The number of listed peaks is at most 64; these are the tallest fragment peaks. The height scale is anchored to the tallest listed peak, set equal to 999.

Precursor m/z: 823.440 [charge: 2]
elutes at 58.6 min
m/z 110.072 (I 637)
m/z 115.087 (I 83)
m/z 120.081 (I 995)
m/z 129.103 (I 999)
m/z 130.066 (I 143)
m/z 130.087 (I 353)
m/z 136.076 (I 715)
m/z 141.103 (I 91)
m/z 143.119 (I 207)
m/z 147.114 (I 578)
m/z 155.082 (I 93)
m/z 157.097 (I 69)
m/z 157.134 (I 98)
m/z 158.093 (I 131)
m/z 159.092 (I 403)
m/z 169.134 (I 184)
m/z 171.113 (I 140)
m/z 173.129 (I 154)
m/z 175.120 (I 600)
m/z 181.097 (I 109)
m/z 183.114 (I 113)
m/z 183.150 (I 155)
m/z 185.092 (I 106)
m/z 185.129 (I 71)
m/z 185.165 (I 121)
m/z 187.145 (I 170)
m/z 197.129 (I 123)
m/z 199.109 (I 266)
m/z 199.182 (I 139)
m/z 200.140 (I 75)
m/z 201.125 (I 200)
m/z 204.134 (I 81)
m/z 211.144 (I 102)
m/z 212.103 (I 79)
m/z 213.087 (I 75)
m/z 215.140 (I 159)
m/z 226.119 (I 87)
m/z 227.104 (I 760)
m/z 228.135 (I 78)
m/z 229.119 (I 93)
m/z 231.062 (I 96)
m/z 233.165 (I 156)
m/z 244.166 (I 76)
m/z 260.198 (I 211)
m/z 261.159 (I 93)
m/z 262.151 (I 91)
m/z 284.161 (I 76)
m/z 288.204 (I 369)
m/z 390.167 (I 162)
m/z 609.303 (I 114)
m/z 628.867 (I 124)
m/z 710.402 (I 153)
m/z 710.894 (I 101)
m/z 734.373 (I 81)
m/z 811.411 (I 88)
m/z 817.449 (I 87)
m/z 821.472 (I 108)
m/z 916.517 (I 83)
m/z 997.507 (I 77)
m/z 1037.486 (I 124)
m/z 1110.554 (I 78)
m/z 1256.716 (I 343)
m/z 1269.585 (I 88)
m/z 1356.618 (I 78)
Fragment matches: {"147.114": "y(1) +K", "260.198": "y(2) +L", "1256.716": "y(11)", "628.867": "y(11)²⁺", "710.402": "y(12)²⁺ +Y", "227.104": "b(2) +PE", "390.167": "b(3) +Y", "129.103": "y(1)-H2O", "130.087": "y(1)-NH3", "811.411": "b(7)-H2O", "199.109": "a(2)", "136.076": "immonium Y"}
Proposed peptides:
- PEYPDKVELESVLK (low, 50%)
- something unlisted (low, 50%)
Measured neutral mass: 1644.865 Da

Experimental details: Proteins were cut into peptides with trypsin. MS/MS fragmentation: HCD.